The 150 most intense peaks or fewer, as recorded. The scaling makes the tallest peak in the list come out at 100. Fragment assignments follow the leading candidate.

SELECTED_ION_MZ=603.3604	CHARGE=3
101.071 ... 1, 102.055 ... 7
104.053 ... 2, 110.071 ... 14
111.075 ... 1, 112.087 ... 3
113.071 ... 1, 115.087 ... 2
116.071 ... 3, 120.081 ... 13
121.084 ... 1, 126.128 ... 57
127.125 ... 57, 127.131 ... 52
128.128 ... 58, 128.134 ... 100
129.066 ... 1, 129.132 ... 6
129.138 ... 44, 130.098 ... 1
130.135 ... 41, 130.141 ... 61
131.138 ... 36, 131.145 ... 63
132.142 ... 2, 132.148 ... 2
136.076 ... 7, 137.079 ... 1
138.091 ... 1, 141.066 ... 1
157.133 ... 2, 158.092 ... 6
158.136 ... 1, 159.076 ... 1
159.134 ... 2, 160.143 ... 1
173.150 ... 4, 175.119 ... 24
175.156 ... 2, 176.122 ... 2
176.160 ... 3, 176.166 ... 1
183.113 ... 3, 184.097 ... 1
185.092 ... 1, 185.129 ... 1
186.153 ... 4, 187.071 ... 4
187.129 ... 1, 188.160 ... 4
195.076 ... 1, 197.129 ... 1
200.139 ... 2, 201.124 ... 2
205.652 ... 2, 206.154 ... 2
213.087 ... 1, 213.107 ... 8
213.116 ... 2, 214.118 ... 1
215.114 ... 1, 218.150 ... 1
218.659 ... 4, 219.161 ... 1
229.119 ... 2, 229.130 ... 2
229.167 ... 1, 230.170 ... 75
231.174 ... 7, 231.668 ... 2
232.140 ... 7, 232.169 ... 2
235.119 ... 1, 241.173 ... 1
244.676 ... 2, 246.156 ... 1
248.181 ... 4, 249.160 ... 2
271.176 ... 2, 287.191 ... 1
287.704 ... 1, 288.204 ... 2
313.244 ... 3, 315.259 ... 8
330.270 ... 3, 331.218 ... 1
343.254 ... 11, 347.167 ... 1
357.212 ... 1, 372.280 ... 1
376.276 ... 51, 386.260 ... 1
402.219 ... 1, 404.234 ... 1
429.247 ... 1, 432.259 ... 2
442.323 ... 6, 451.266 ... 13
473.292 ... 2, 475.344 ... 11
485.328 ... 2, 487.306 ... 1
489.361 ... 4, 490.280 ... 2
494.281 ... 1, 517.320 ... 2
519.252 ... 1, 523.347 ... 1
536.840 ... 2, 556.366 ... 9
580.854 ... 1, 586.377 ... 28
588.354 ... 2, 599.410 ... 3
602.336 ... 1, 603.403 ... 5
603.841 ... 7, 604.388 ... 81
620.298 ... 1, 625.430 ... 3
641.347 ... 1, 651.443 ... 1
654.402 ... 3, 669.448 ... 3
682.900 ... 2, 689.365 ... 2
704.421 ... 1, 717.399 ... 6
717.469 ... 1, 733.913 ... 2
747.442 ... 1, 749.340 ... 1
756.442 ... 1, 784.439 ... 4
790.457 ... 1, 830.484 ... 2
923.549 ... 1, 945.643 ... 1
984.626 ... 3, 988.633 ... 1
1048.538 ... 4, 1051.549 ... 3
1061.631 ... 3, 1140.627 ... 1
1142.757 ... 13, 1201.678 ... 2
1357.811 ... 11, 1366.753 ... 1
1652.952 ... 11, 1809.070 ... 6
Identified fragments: 175.119 y1 | 288.204 y2 | 451.266 y3 | 923.549 y5 | 1366.753 y9 | 343.254 b1 | 442.323 b2 | 556.366 b3 | 669.448 b4 | 1357.811 b8 | 158.092 y1-NH3 | 271.176 y2-NH3 | 651.443 b4-H2O | 315.259 a1 | 602.336 int. EK(+229.16)D | 689.365 int. SEK(+229.16)D | 102.055 imm(E) | 112.087 imm(R-NH3) | 136.076 imm(Y) | 230.170 whole tag | 126.128 reporter | 127.125 reporter | 127.131 reporter | 128.128 reporter | 128.134 reporter | 129.132 reporter | 129.138 reporter | 130.135 reporter | 130.141 reporter | 131.138 reporter | 131.145 reporter | 132.142 reporter 13C | 132.148 reporter 13C | 137.079 imm(Y) 13C | 176.122 y1 13C | 231.174 whole tag 13C
Top hit: (+229.16)-LVNLSEK(+229.16)DYIR
Reliability: 99%
Formula: C76[13C]8H140N18[15N]2O23 | Calculated mass: 1807.0609 Da | Error: -0.9 ppm | Intensity explained: 64% | Protein's organism: Homo sapiens | Measured neutral mass: 1807.059 Da | Termini: one end was not made by the enzyme | Order taken from the database: S5-E6, K7-D8

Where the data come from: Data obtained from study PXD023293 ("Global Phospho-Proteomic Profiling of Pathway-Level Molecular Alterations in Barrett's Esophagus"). The sample is from Homo sapiens. Sample details: material: esophageal biopsy; multiplexed: Barrett's esophagus, paired adjacent normal and non-Barrett's control biopsies. Protein cleavage by trypsin. Instrument = Q Exactive HF-X. Peaks come from MaxQuant's processed lists, in which most multiply charged fragments are given as 1+.